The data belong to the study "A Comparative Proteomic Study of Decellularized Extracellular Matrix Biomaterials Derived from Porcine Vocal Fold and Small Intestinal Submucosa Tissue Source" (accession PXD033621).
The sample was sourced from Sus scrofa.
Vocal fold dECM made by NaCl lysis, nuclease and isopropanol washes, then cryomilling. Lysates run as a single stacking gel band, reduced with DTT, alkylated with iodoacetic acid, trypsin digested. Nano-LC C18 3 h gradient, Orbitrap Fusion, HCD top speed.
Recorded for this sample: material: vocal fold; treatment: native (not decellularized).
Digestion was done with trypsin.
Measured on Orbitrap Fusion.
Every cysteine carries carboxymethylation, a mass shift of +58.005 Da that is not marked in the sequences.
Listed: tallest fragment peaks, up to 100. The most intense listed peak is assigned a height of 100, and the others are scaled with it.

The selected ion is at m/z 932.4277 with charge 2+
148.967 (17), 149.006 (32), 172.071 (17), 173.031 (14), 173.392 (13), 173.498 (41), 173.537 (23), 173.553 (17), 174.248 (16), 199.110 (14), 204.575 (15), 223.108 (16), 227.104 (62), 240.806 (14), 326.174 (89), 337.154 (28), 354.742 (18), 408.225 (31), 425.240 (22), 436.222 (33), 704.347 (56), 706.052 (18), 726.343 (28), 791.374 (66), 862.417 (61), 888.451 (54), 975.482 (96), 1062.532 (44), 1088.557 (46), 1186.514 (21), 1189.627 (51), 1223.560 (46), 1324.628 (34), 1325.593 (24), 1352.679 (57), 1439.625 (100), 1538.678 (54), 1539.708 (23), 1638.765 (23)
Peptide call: PEVVDTCSLASPASICR
Probability correct: 0.99
Formula: C76H126N20O30S2; Backbone bonds with an ion: 9 of 16; Order not fixed by the main ion series: P1-E2, D5-T6, P12-R17
Fragment annotation:
- 199.110: a2
- 227.104: b2
- 326.174: b3
- 425.240: b4
- 704.347: y6
- 791.374: y7
- 862.417: y8
- 975.482: y9
- 1062.532: y10
- 1223.560: y11
- 1439.625: y13
- 1538.678: y14